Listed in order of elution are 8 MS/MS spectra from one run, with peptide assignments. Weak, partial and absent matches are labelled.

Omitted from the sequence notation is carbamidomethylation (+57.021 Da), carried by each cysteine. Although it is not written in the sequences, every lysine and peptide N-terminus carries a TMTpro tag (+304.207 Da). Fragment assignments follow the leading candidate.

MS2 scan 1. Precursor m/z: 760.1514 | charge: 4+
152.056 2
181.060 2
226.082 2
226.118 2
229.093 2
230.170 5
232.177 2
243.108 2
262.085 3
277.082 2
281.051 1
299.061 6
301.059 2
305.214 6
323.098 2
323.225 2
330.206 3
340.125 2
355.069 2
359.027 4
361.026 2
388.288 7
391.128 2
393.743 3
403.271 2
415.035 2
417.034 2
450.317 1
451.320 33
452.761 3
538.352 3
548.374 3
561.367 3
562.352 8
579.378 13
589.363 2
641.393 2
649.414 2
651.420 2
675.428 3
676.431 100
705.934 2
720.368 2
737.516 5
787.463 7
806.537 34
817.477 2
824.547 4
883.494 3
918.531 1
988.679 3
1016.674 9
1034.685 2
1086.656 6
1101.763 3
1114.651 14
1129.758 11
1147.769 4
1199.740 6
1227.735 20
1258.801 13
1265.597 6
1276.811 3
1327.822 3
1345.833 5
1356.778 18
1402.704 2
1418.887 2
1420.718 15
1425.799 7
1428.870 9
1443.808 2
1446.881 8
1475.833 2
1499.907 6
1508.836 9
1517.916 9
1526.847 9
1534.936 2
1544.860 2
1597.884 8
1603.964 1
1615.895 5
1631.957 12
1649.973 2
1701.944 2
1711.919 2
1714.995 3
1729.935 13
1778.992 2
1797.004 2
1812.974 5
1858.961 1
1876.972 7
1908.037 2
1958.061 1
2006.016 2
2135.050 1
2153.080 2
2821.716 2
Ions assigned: y1 451.320 | y2 579.378 | y3 676.431 | y5 918.531 | b1 737.516 | b2 2+ 452.761 | b4 1114.651 | b5 1227.735 | b6 1356.778 | b7 1443.808 | b8 1544.860 | b9 1615.895 | b10 1729.935 | b11 1876.972 | b12 2006.016 | y2-H2O 561.367 | y2-NH3 562.352 | y3-NH3 2+ 330.206 | y4-NH3 787.463 | b2-H3PO4 806.537 | b4-H3PO4 1016.674 | b5-H3PO4 1129.758 | b6-H3PO4 1258.801 | b7-H3PO4 1345.833 | b7-H2O 1425.799 | b8-H3PO4 1446.881 | b8-H2O 1526.847 | b9-H3PO4 1517.916 | b9-H2O 1597.884 | b10-H3PO4 1631.957 | b10-H2O 1711.919 | b11-H3PO4 1778.992 | b11-CH4SO 1812.974 | b11-H2O 1858.961 | b12-H3PO4 1908.037 | a4 1086.656 | a5 1199.740 | a10 1701.944 | QP internal 226.118 | NN internal 229.093 | NQ internal 243.108 | NM[+15.9949] internal 262.085 | M[+15.9949]E internal 277.082 | NM[+15.9949]E internal 391.128 | whole tag 305.214
Candidate peptides: {"KS[+79.9663]PLIESTANM[+15.9949]ENNQPQK": 0.98}
Calculated mass: 3036.5773 Da | Protein: Protein phosphatase 1 regulatory subunit 12A (Ppp1r12a, Q9DBR7) | Position in protein: 298-315

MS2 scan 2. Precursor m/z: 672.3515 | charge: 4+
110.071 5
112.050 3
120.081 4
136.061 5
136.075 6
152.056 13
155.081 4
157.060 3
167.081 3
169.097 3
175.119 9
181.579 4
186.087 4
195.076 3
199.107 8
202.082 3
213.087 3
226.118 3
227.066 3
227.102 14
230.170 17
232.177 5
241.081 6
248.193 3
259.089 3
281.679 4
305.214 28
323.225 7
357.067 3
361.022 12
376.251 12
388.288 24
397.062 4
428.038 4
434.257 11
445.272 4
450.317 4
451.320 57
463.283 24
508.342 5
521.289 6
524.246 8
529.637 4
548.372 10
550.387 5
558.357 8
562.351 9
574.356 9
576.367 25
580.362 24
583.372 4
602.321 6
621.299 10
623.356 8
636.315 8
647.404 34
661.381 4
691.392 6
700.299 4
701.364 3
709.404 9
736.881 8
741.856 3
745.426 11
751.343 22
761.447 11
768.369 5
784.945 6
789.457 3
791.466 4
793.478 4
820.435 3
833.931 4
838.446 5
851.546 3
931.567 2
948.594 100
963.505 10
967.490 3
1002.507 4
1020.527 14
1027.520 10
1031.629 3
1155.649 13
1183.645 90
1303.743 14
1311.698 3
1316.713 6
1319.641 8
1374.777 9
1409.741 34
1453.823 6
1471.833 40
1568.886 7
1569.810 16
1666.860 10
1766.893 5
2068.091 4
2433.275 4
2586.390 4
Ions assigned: y1 175.119 | y4 851.546 | y5 948.594 | y9 2+ 701.364 | y10 2+ 736.881 | y11 1569.810 | y12 1666.860 | y12 2+ 833.931 | b1 376.251 | b2 463.283 | b3 576.367 | b4 647.404 | b5 761.447 | b7 963.505 | b8 1020.527 | y5-NH3 931.567 | y6-H3PO4 1031.629 | y9-H3PO4 1303.743 | y10-H3PO4 1374.777 | y11-H3PO4 1471.833 | y12-H3PO4 1568.886 | y12-H3PO4 2+ 784.945 | b2-H2O 445.272 | b3-H2O 558.357 | a3 548.372 | PAG internal 226.118 | F immonium 120.081 | whole tag 305.214
Candidate peptides: {"ASIANSDGPPAGSQT[+79.9663]PPFKR": 0.85, "ASIANSDGPPAGS[+79.9663]QTPPFKR": 0.10}
The doubt is over which residue is modified.
Calculated mass: 2685.3773 Da | Protein: Phosphatase and actin regulator (Phactr2, Q91VK6) | Position in protein: 128-147

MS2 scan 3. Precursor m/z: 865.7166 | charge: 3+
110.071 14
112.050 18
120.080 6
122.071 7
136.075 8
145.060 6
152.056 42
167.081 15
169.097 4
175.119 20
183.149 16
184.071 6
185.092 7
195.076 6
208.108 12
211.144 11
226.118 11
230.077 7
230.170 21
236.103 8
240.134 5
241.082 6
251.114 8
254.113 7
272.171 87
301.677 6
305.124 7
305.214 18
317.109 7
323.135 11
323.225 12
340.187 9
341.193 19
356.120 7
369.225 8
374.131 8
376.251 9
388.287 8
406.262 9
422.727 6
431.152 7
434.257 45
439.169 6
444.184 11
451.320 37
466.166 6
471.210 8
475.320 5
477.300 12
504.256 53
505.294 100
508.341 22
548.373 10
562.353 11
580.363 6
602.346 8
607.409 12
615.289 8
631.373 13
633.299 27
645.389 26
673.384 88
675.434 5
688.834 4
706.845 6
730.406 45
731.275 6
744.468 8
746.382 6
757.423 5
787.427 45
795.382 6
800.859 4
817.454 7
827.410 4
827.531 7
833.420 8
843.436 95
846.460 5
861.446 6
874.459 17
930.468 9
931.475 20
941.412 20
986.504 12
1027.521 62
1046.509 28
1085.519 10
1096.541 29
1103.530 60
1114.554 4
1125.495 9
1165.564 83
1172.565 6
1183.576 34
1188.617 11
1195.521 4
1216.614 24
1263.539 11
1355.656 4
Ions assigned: y1 175.119 | y2 272.171 | y3 439.169 | y5 731.275 | y7 941.412 | y7 2+ 471.210 | y9 1125.495 | b1 434.257 | b2 505.294 | b3 602.346 | b4 673.384 | b5 730.406 | b6 787.427 | b7 874.459 | b8 931.475 | b9 1046.509 | b10 1103.530 | b11 1216.614 | y3-H3PO4 341.193 | y4-H3PO4 504.256 | y5-H3PO4 633.299 | y6-H3PO4 746.382 | y7-H3PO4 843.436 | y8-H3PO4 930.468 | y9-H3PO4 1027.521 | y10-H3PO4 1114.554 | b10-H2O 1085.519 | a1 406.262 | a2 477.300 | a4 645.389 | a7 846.460 | a11 1188.617 | GS internal 145.060 | SP-H2O internal 167.081 | AP internal 169.097 | PL-CO internal 183.149 | SP internal 185.092 | PL internal 211.144 | PAG internal 226.118 | GDG internal 230.077 | APA internal 240.134 | GSGD internal 317.109 | PLE internal 340.187 | Y immonium 136.075 | whole tag 305.214
Candidate peptides: {"EAPAGGSGDGLS[+79.9663]SPSPLEYS[+79.9663]PR": 0.55, "EAPAGGSGDGLSS[+79.9663]PSPLEYS[+79.9663]PR": 0.45}
The doubt is over which residue is modified.
Protein: Rootletin (Crocc, Q8CJ40) | Position in protein: 1457-1478

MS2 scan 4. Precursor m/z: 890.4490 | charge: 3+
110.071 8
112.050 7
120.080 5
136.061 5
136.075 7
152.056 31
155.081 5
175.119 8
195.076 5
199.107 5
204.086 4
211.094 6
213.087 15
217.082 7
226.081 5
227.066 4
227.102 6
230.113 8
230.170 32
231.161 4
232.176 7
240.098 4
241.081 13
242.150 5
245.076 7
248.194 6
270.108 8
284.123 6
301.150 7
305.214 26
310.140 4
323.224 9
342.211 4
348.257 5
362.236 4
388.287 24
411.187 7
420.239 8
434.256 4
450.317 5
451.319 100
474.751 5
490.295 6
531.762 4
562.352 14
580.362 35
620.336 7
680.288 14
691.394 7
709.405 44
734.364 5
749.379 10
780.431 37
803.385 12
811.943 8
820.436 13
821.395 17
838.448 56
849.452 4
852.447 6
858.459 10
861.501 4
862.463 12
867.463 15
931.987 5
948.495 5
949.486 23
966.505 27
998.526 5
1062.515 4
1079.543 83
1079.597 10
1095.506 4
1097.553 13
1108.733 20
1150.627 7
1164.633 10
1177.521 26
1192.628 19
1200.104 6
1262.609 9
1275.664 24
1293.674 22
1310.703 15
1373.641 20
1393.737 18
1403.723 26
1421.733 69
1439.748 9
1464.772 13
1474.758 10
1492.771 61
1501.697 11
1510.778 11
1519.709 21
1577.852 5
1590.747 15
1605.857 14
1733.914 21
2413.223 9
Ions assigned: y1 451.319 | y2 580.362 | y3 709.405 | y4 838.448 | y5 966.505 | y6 1079.597 | y7 1150.627 | b1 2+ 231.161 | b7 1177.521 | b10 1519.709 | b11 1590.747 | y2-H2O 562.352 | y3-H2O 691.394 | y4-H2O 820.436 | y5-H2O 948.495 | y5-NH3 949.486 | y5-H2O 2+ 474.751 | b4-H2O 780.431 | b5-H3PO4 867.463 | b7-H3PO4 1079.543 | b8-H3PO4 1192.628 | b9-H3PO4 1293.674 | b9-H2O 1373.641 | b10-H3PO4 1421.733 | b10-H2O 1501.697 | b11-H3PO4 1492.771 | b12-H3PO4 1605.857 | b13-H3PO4 1733.914 | b14-H3PO4 2+ 931.987 | PD internal 213.087 | TQ internal 230.113 | LQ internal 242.150 | TQA internal 301.150 | Y immonium 136.075 | whole tag 305.214
Candidate peptides: {"RSYSS[+79.9663]PDITQALQEEEK": 0.70, "RSYS[+79.9663]SPDITQALQEEEK": 0.25}
The doubt is over which residue is modified.
Protein: Ubiquitin carboxyl-terminal hydrolase 8 (Usp8, Q80U87) | Position in protein: 677-693

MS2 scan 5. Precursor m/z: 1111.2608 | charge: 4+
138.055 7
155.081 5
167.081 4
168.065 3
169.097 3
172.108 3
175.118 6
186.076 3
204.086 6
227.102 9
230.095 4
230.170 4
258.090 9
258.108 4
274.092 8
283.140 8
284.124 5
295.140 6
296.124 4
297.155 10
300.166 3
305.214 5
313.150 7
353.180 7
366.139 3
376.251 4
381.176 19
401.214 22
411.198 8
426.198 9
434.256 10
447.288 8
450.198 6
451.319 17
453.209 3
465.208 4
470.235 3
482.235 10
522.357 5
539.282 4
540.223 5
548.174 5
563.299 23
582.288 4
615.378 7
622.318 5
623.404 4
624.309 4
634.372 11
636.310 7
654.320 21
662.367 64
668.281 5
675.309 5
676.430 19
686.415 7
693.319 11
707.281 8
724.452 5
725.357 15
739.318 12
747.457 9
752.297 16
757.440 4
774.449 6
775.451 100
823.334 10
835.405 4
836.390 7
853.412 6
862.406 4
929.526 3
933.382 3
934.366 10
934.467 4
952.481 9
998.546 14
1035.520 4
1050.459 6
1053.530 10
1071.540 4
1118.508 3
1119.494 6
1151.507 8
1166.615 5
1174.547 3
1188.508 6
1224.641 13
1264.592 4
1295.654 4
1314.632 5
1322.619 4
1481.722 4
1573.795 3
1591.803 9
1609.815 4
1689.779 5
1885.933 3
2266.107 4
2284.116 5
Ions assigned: y1 175.118 | y3 401.214 | y6 752.297 | y7 823.334 | y9 1050.459 | y10 1151.507 | y11 1264.592 | y15 1689.779 | b1 434.256 | b2 563.299 | b3 662.367 | b4 775.451 | b6 929.526 | b9 1322.619 | y4-H3PO4 470.235 | y6-H3PO4 654.320 | y7-H3PO4 725.357 | y8-H3PO4 853.412 | y8-H2O 933.382 | y8-NH3 934.366 | y9-H3PO4 952.481 | y10-H3PO4 1053.530 | y11-H3PO4 1166.615 | y12-H3PO4 1295.654 | y15-H3PO4 1591.803 | y15-H2O 2+ 836.390 | y22-H3PO4 2284.116 | b4-H2O 757.440 | b7-H3PO4 998.546 | b9-H3PO4 1224.641 | b11-H3PO4 1481.722 | a3 634.372 | a4 747.457 | PG internal 155.081 | AP internal 169.097 | PE internal 227.102 | PC-CO internal 230.095 | PC internal 258.090 | QE internal 258.108 | PGQ internal 283.140 | GPE internal 284.124 | PSQ-H2O internal 295.140 | QAP internal 297.155 | PSQ internal 313.150 | PGPE internal 381.176 | PGQQ internal 411.198 | PAQE internal 426.198 | PGQQA internal 482.235 | PAQEL internal 539.282 | PCPGQ internal 540.223 | PGS[+79.9663]PE internal 548.174 | PCPGQQ internal 668.281 | whole tag 305.214
Candidate peptides: {"EEVIPGS[+79.9663]PEPCPGQQAPGPEPSQPAQELTVQAPSS[+79.9663]PER": 0.95}
Calculated mass: 4441.0147 Da | Protein: Coiled-coil domain-containing protein 86 (Ccdc86, Q9JJ89) | Position in protein: 219-256

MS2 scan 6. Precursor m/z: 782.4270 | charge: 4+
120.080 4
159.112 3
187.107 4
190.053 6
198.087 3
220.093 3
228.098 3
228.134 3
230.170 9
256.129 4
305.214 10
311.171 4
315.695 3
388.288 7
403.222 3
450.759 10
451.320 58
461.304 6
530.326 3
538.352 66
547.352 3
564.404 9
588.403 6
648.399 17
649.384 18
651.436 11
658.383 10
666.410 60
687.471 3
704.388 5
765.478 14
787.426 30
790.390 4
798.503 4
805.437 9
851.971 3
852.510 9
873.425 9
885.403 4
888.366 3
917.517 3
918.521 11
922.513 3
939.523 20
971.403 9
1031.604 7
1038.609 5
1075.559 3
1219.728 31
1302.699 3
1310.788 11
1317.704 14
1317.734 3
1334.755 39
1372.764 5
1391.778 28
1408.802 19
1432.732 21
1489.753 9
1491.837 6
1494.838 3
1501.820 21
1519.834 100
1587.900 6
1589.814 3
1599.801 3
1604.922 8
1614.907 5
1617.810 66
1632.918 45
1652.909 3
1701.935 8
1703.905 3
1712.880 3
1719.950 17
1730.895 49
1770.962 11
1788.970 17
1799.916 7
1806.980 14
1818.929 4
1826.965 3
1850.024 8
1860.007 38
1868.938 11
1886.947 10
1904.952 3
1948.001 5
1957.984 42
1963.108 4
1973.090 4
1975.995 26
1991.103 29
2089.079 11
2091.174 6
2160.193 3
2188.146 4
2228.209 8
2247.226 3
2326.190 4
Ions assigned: y1 451.320 | y2 538.352 | y3 666.410 | y4 765.478 | y5 852.510 | y7 1038.609 | b2 461.304 | b5 885.403 | b6 1317.704 | b7 1432.732 | b8 1489.753 | b9 1617.810 | b10 1730.895 | b12 1904.952 | b13 1975.995 | b14 2089.079 | b15 2188.146 | y3-H2O 648.399 | y3-NH3 649.384 | y6-NH3 922.513 | b3-H3PO4 530.326 | b4-H3PO4 658.383 | b5-H3PO4 787.426 | b6-H3PO4 1219.728 | b7-H3PO4 1334.755 | b8-H3PO4 1391.778 | b9-H3PO4 1519.834 | b9-H2O 1599.801 | b10-H3PO4 1632.918 | b10-H2O 1712.880 | b11-H3PO4 1719.950 | b11-H2O 1799.916 | b12-H3PO4 1806.980 | b12-H2O 1886.947 | b13-H2O 1957.984 | b14-H3PO4 1991.103 | a9 1589.814 | a13 1948.001 | VS-CO internal 159.112 | VS internal 187.107 | VQ internal 228.134 | QEKD internal 805.437 | whole tag 305.214
Candidate peptides: {"GVS[+79.9663]QEKDGQISSAIVSSVQSK": 0.99}
Calculated mass: 3125.6791 Da | Protein: Splicing factor, suppressor of white-apricot homolog (Sfswap, Q3USH5) | Position in protein: 901-921

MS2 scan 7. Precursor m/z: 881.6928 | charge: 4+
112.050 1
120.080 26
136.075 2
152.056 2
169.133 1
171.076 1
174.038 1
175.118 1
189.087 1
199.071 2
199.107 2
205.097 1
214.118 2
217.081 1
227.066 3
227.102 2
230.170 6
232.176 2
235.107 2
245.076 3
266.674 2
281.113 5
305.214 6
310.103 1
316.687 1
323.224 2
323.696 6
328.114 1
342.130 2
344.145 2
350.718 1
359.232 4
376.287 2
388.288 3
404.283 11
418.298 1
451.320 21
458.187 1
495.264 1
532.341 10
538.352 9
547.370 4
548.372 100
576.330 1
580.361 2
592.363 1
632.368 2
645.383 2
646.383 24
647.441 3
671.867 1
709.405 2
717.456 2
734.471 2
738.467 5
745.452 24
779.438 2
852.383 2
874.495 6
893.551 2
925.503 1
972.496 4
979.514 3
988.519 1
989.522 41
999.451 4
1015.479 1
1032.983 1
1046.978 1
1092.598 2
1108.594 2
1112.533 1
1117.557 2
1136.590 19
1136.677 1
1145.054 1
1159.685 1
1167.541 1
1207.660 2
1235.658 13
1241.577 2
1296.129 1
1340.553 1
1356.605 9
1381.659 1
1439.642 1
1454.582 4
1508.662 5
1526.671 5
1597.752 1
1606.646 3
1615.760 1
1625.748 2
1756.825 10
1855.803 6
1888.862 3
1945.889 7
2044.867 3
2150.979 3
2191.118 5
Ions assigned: y1 451.320 | y2 548.372 | y3 647.441 | y4 734.471 | y17 2+ 1145.054 | b1 404.283 | b2 532.341 | b3 646.383 | b4 745.452 | b5 874.495 | b6 989.522 | b7 1136.590 | b8 1235.658 | y14-H3PO4 2+ 925.503 | y17-H3PO4 2191.118 | b6-NH3 972.496 | b17-H3PO4 2+ 1117.557 | b20-H3PO4 2+ 1296.129 | a1 376.287 | a4 717.456 | a7 1108.594 | a8 1207.660 | TS-H2O internal 171.076 | TS internal 189.087 | DT-H2O internal 199.071 | PE-CO internal 199.107 | NV internal 214.118 | DT internal 217.081 | ED-H2O internal 227.066 | PE internal 227.102 | ED internal 245.076 | PED internal 342.130 | VED internal 344.145 | NVED internal 458.187 | F immonium 120.080 | whole tag 305.214
Candidate peptides: {"VQNVEDFVPEDGLDRS[+79.9663]FLEDTSVPK": 0.95}
Calculated mass: 3522.7417 Da | Protein: Rab-like protein 6 (Rabl6, Q5U3K5) | Position in protein: 399-423

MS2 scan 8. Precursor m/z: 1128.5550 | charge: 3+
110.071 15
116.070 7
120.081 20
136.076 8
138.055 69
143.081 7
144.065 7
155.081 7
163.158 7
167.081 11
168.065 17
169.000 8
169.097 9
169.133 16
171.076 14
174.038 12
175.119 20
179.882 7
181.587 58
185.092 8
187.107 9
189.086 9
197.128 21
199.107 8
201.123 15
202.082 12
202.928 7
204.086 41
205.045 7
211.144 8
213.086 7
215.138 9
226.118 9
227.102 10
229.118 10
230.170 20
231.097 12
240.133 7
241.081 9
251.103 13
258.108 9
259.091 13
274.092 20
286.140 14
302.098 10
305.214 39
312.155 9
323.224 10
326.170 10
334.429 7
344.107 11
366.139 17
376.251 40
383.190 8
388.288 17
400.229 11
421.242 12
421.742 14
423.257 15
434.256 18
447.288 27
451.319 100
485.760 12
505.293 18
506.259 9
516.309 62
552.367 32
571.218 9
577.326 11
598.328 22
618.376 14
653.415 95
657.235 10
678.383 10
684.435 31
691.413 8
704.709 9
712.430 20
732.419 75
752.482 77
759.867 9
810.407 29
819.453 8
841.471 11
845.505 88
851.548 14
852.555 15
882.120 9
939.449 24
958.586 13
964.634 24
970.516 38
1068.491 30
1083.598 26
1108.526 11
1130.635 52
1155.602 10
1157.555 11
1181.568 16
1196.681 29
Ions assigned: y1 451.319 | y2 552.367 | y3 653.415 | y4 752.482 | y5 851.548 | y6 964.634 | b1 376.251 | b2 447.288 | b5 810.407 | b6 939.449 | b7 1068.491 | b8 1181.568 | b3-H3PO4 516.309 | b5-H3PO4 712.430 | b6-H3PO4 841.471 | b7-H3PO4 970.516 | b8-H3PO4 1083.598 | b9-H3PO4 1196.681 | DEG internal 302.098 | PVE internal 326.170 | whole tag 305.214 | y5 iso1 852.555
Candidate peptides: {"AAS[+79.9663]PVEELLTMEDEGNSDM[+15.9949]LVVTTK": 0.60, "AAS[+79.9663]PVEELLTM[+15.9949]EDEGNSDMLVVTTK": 0.35}
The doubt is over which residue is modified.
Protein: Tax1-binding protein 1 homolog (Tax1bp1, Q3UKC1) | Position in protein: 122-146

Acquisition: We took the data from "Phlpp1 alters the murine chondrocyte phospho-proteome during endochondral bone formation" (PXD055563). This one is from Mus musculus. Proteins were proteolysed with trypsin. Instrument: Orbitrap Fusion Lumos.